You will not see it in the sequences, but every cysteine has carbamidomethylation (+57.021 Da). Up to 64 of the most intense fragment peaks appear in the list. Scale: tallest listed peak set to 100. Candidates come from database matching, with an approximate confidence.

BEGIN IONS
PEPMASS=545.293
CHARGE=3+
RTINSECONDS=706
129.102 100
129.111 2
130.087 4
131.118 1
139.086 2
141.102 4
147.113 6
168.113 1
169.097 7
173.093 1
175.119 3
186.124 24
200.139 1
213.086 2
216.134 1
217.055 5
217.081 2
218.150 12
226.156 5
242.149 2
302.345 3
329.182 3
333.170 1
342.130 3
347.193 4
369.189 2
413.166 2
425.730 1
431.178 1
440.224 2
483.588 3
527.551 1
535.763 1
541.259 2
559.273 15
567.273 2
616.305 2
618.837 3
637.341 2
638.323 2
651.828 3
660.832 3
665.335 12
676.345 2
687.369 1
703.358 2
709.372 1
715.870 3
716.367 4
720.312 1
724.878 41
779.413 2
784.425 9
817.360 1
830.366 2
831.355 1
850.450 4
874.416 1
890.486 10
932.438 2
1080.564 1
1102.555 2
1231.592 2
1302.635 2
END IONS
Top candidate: GKPDRAPQPKPDEAK
Estimated confidence: near certain
Mods: none; Chemical formula: C70H116N22O23; Backbone bonds with an ion: 9 of 14; Precursor neutral mass: 1632.857 Da
Peaks accounted for: 129.102 y1-H2O | 724.878 y13++ | 186.124 b2 | 559.273 y5 | 665.335 int(PDRAPQ) | 218.150 y2 | 784.425 y7 | 169.097 b2-NH3 | 147.113 y1 | 226.156 int(KP) | 850.450 b8 | 347.193 y3 | 130.087 y1-NH3 | 716.367 y13-NH3++ | 618.837 y11++ | 342.130 int(PDE) | 329.182 y3-H2O | 715.870 y13-H2O++ | 483.588 y13+++ | 413.166 int(PDEA) | 369.189 int(PDR) | 213.086 int(PD) | 440.224 int(PDRA) | 541.259 y5-H2O | 168.113 b2-H2O | 200.139 y2-H2O | 1080.564 y10 | 425.730 b8++ | 687.369 y6

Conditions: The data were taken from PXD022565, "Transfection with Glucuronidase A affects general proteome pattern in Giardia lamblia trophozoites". The sample material stems from Giardia duodenalis assemblage B. The sample: strain: WBC6; material: trophozoites; genotype: wild type (untransfected); medium: modified TYI-S-33. The sample was digested using trypsin. These are HCD spectra acquired on Q Exactive HF.